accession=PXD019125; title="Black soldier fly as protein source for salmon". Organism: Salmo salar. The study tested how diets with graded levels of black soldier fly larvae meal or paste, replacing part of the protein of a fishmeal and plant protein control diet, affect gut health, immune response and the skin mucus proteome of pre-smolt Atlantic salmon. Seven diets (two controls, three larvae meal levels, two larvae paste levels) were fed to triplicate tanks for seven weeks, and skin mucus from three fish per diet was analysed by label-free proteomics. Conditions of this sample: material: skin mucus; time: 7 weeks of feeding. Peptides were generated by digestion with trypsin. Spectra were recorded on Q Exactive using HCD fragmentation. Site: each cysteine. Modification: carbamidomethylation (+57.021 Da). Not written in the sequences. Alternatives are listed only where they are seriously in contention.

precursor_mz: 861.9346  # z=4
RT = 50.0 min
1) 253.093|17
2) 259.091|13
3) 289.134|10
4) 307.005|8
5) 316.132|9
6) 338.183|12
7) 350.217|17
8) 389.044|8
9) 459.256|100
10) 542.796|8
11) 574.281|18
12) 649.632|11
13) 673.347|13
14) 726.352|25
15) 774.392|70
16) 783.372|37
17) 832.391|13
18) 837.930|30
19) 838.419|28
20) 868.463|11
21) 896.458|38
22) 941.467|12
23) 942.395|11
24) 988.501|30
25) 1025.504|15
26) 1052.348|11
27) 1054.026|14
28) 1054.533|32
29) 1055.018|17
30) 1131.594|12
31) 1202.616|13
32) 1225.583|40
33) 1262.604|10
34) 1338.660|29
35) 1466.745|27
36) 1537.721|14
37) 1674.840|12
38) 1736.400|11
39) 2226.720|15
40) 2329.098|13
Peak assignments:
459.256  y5
574.281  y6
673.347  y7
774.392  y8
1131.594  y11
1202.616  y12
1466.745  y14
1674.840  y16
837.930  y16++
988.501  y19++
1054.026  y20++
350.217  b3
726.352  b6
783.372  b7
896.458  b8
1025.504  b9
1225.583  b11
1338.660  b12
868.463  a8
253.093  internal-HD
259.091  internal-EE
338.183  internal-TVH
1054.533  y20++ isotope
ID: VIHDNFGIEEALMTTVHAYTATQKTVDGPSAK
Conf.: 99%
Formula: C151H238N40O50S | Matched intensity: 75% | Backbone bonds with an ion: 16 of 31 | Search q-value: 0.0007 | Residues the ladder does not order: V1-H3, D4-F6, E10-A11, T14-V16, H17-A18, Y19-T20, T22-K24, G28-K32